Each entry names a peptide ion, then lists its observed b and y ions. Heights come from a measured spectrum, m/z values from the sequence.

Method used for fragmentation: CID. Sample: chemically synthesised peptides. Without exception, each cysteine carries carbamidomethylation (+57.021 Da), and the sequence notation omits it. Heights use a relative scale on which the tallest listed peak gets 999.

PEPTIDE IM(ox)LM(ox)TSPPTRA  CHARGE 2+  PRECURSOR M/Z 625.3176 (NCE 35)
- 246.156 30 (y(2)+)
- 374.211 80 (b(3)+)
- 444.257 80 (y(4)+)
- 495.258 10 (y(9)++)
- 521.246 70 (b(4)+)
- 541.309 999 (y(5)+)
- 568.776 50 (y(10)++)
- 580.794 380 (b(10)++)
- 628.341 10 (y(6)+)
- 709.326 270 (b(6)+)
- 729.389 120 (y(7)+)
- 806.379 20 (b(7)+)
- 876.424 180 (y(8)+)
- 1004.479 40 (b(9)+)

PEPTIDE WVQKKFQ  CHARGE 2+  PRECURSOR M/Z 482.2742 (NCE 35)
- 147.076 122 (y(1)+)
- 286.155 341 (b(2)+)
- 294.145 195 (y(2)+)
- 339.700 97 (y(5)++)
- 389.235 341 (y(6)++)
- 409.240 49 (b(6)++)
- 414.214 97 (b(3)+)
- 422.240 171 (y(3)+)
- 542.309 49 (b(4)+)
- 550.335 317 (y(4)+)
- 670.404 146 (b(5)+)
- 678.393 999 (y(5)+)
- 777.462 122 (y(6)+)
- 817.472 195 (b(6)+)

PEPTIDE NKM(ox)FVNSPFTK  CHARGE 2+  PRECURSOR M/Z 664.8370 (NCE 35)
- 243.145 203 (b(2)+)
- 248.160 68 (y(2)+)
- 390.181 119 (b(3)+)
- 395.229 51 (y(3)+)
- 492.282 390 (y(4)+)
- 537.249 135 (b(4)+)
- 543.768 51 (y(9)++)
- 579.314 322 (y(5)+)
- 591.784 51 (b(10)++)
- 607.816 508 (y(10)++)
- 636.317 254 (b(5)+)
- 693.357 542 (y(6)+)
- 750.360 102 (b(6)+)
- 792.425 423 (y(7)+)
- 837.392 135 (b(7)+)
- 939.493 999 (y(8)+)
- 1081.514 85 (b(9)+)
- 1086.529 948 (y(9)+)
- 1182.561 102 (b(10)+)

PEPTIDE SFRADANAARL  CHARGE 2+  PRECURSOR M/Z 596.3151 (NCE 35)
- 235.108 59 (b(2)+)
- 288.203 59 (y(2)+)
- 391.209 118 (b(3)+)
- 417.199 118 (b(8)++)
- 430.277 88 (y(4)+)
- 479.265 88 (y(9)++)
- 530.768 735 (b(10)++)
- 544.320 147 (y(5)+)
- 552.799 147 (y(10)++)
- 577.273 999 (b(5)+)
- 615.357 940 (y(6)+)
- 648.310 29 (b(6)+)
- 730.384 206 (y(7)+)
- 762.353 88 (b(7)+)
- 801.421 353 (y(8)+)
- 833.390 118 (b(8)+)
- 904.427 206 (b(9)+)

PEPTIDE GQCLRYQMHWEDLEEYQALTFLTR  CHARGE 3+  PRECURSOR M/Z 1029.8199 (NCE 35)
- 389.251 60 (y(3)+)
- 453.716 10 (b(7)++)
- 519.236 10 (b(8)++)
- 536.319 160 (y(4)+)
- 556.809 10 (y(9)++)
- 587.766 270 (b(9)++)
- 615.303 60 (b(5)+)
- 621.330 10 (y(10)++)
- 637.367 370 (y(5)+)
- 680.806 350 (b(10)++)
- 742.393 10 (y(12)++)
- 745.327 380 (b(11)++)
- 750.451 340 (y(6)+)
- 778.366 70 (b(6)+)
- 799.907 20 (y(13)++)
- 802.840 999 (b(12)++)
- 821.488 480 (y(7)+)
- 859.382 529 (b(13)++)
- 864.428 30 (y(14)++)
- 906.425 200 (b(7)+)
- 923.904 889 (b(14)++)
- 949.547 490 (y(8)+)
- 957.468 60 (y(15)++)
- 988.425 899 (b(15)++)
- 1037.466 200 (b(8)+)
- 1069.957 539 (b(16)++)
- 1091.517 70 (y(17)++)
- 1112.610 559 (y(9)+)
- 1133.986 579 (b(17)++)
- 1155.547 50 (y(18)++)
- 1169.504 539 (b(18)++)
- 1174.524 330 (b(9)+)
- 1226.047 549 (b(19)++)
- 1237.078 20 (y(19)++)
- 1241.652 480 (y(10)+)
- 1276.570 270 (b(20)++)
- 1315.129 20 (y(20)++)
- 1350.104 140 (b(21)++)
- 1360.604 80 (b(10)+)
- 1370.695 390 (y(11)+)
- 1371.671 270 (y(21)++)
- 1406.646 160 (b(22)++)
- 1451.686 10 (y(22)++)
- 1457.170 110 (b(23)++)
- 1483.779 210 (y(12)+)
- 1489.646 30 (b(11)+)
- 1598.806 170 (y(13)+)
- 1604.673 20 (b(12)+)
- 1727.849 130 (y(14)+)
- 1913.928 70 (y(15)+)

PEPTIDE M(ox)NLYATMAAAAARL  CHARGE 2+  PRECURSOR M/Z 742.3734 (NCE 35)
- 262.086 100 (b(2)+)
- 288.203 70 (y(2)+)
- 359.240 120 (y(3)+)
- 375.170 260 (b(3)+)
- 430.277 230 (y(4)+)
- 501.314 240 (y(5)+)
- 538.233 160 (b(4)+)
- 555.292 20 (y(11)++)
- 572.352 210 (y(6)+)
- 609.270 110 (b(5)+)
- 611.834 130 (y(12)++)
- 643.389 290 (y(7)+)
- 668.856 200 (y(13)++)
- 676.826 999 (b(13)++)
- 710.318 470 (b(6)+)
- 774.429 190 (y(8)+)
- 841.358 80 (b(7)+)
- 875.477 280 (y(9)+)
- 912.395 90 (b(8)+)
- 946.514 480 (y(10)+)
- 983.432 100 (b(9)+)
- 1054.470 140 (b(10)+)
- 1109.577 529 (y(11)+)
- 1125.507 90 (b(11)+)
- 1196.544 90 (b(12)+)
- 1222.661 100 (y(12)+)

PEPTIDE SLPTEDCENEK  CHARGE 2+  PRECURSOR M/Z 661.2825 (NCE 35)
- 561.224 999 (y(9)++)
- 643.293 10 (b(6)+)
- 794.299 20 (y(6)+)
- 923.341 10 (y(7)+)
- 1121.442 50 (y(9)+)

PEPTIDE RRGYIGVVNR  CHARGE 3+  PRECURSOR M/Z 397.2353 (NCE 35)
- 157.108 100 (b(2)++)
- 175.119 316 (y(1)+)
- 185.619 50 (b(3)++)
- 194.619 50 (y(3)++)
- 244.153 67 (y(4)++)
- 267.151 100 (b(4)++)
- 289.162 166 (y(2)+)
- 313.210 33 (b(2)+)
- 323.693 50 (b(5)++)
- 329.206 33 (y(6)++)
- 352.204 166 (b(6)++)
- 370.231 17 (b(3)+)
- 388.230 949 (y(3)+)
- 401.738 150 (b(7)++)
- 451.272 450 (b(8)++)
- 487.299 216 (y(4)+)
- 508.293 999 (b(9)++)
- 517.299 350 (y(9)++)
- 544.320 649 (y(5)+)
- 657.404 50 (y(6)+)
- 802.468 33 (b(7)+)
- 820.468 50 (y(7)+)
- 877.489 50 (y(8)+)

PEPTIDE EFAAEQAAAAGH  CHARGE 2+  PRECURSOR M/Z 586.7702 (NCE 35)
- 213.098 220 (y(2)+)
- 249.127 120 (y(6)++)
- 277.118 90 (b(2)+)
- 284.135 400 (y(3)+)
- 313.156 30 (y(7)++)
- 348.155 80 (b(3)+)
- 355.172 689 (y(4)+)
- 377.678 40 (y(8)++)
- 413.196 100 (y(9)++)
- 419.193 80 (b(4)+)
- 426.210 739 (y(5)+)
- 448.715 220 (y(10)++)
- 497.247 869 (y(6)+)
- 522.249 50 (y(11)++)
- 548.235 130 (b(5)+)
- 625.305 759 (y(7)+)
- 676.294 90 (b(6)+)
- 747.331 130 (b(7)+)
- 754.348 999 (y(8)+)
- 818.368 150 (b(8)+)
- 825.385 440 (y(9)+)
- 889.405 120 (b(9)+)
- 896.422 420 (y(10)+)
- 960.442 100 (b(10)+)
- 1017.464 20 (b(11)+)

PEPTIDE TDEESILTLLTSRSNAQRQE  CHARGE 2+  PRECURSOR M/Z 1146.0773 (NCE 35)
- 631.316 20 (y(5)+)
- 701.873 10 (y(12)++)
- 745.359 20 (y(6)+)
- 752.397 20 (y(13)++)
- 808.939 20 (y(14)++)
- 832.391 60 (y(7)+)
- 865.481 20 (y(15)++)
- 908.997 150 (y(16)++)
- 973.519 150 (y(17)++)
- 1008.521 90 (b(18)++)
- 1038.040 999 (y(18)++)
- 1072.551 90 (b(19)++)
- 1075.524 10 (y(9)+)
- 1095.553 20 (y(19)++)
- 1115.583 80 (b(10)+)
- 1459.764 30 (b(13)+)
- 1660.839 20 (b(15)+)
- 1859.935 10 (b(17)+)